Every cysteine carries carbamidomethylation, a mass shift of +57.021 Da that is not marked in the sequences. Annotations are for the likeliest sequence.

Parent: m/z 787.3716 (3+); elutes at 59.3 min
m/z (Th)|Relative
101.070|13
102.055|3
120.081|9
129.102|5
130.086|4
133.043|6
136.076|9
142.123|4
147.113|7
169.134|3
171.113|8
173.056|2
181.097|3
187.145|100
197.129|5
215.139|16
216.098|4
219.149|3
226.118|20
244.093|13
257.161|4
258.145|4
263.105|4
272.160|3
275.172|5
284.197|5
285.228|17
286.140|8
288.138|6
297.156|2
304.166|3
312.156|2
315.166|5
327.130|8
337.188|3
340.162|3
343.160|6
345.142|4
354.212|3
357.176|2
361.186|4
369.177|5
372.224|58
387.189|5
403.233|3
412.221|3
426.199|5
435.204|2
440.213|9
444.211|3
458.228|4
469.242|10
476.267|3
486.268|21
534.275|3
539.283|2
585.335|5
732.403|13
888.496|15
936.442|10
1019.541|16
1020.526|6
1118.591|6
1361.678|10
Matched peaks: {"101.070": "imm Q", "936.442": "y8", "136.076": "imm Y", "171.113": "b2", "147.113": "y1", "133.043": "imm C(cam)", "284.197": "b3", "129.102": "y1-H2O", "130.086": "y1-NH3", "361.186": "y6^2", "102.055": "imm E", "476.267": "y4"}
Potential peptides:
1. GIIYCSNLCTEISQNMSEIK [probable]
Calculated monoisotopic mass: 2359.0858 Da | Share of listed intensity explained: 14% | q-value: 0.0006 | Order not fixed by the main ion series: G1-I2, Y4-I12, S13-Q14, N15-M16, S17-I19

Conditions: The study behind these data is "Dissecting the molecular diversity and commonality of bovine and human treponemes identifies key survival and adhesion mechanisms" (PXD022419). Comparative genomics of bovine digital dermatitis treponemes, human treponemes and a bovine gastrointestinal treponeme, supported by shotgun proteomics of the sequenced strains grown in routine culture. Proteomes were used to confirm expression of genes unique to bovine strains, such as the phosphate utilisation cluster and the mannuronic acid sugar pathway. Recorded for this sample: organism: Treponema pedis; material: cell pellet. Digestion of the proteins employed trypsin. Instrument of acquisition: Q Exactive.